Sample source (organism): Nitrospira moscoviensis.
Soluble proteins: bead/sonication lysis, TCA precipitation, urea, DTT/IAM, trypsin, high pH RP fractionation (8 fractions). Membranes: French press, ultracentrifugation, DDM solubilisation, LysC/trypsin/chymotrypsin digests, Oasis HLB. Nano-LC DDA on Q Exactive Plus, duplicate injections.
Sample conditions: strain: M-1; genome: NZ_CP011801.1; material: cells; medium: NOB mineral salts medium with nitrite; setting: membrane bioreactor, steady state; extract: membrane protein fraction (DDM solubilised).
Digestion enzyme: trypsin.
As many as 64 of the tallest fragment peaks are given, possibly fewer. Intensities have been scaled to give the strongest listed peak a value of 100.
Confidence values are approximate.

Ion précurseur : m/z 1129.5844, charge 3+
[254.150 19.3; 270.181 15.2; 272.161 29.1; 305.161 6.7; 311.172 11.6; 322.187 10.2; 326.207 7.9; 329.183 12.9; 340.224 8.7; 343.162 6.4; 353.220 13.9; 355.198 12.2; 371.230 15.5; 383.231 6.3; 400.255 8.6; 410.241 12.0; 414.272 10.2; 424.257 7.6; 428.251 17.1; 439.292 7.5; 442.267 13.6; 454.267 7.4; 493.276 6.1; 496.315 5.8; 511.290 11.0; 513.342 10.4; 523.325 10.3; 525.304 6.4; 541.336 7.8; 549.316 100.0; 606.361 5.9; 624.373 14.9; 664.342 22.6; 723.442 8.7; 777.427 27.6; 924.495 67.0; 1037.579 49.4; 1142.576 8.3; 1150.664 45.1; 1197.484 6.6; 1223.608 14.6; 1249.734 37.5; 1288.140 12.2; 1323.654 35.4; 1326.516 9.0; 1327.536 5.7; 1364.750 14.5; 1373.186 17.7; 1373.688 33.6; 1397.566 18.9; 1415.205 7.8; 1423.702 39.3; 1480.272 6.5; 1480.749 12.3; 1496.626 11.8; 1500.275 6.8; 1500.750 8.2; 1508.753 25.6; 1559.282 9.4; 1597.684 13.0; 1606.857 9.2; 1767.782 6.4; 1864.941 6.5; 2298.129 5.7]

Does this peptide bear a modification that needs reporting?
No, none to report.

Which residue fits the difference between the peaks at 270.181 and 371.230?
The gap amounts to 101.049; the matching residue is threonine (T) at residue mass 101.048.

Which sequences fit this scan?
VGLTGLTVAEYFRDEENQDVLLFIDNIFR
Confidence: almost certain

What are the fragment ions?
y4: 549.316
y7: 924.495
y8: 1037.579
y9: 1150.664
y23++: 1423.702
y10: 1249.734
y21++: 1323.654
y22++ isotope: 1373.688
GLT internal: 272.161
y6: 777.427
y25++: 1508.753
y5: 664.342
GLT-H2O internal: 254.150
y22++: 1373.186
b5: 428.251
b4: 371.230
b3: 270.181
b7-H2O: 624.373
y19++: 1223.608
y11: 1364.750
b4-H2O: 353.220
GLTG internal: 329.183
y20++: 1288.140
b5-H2O: 410.241
a6: 513.342
b6-H2O: 523.325
y2: 322.187
y26++: 1559.282
y13: 1606.857
b8-H2O: 723.442
a5: 400.255
b6: 541.336
y23-NH3++: 1415.205
y2-NH3: 305.161
y15: 1864.941
QDV internal: 343.162

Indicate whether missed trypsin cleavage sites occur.
1, namely after R13.

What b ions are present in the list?
b3, b4, b5 and b6.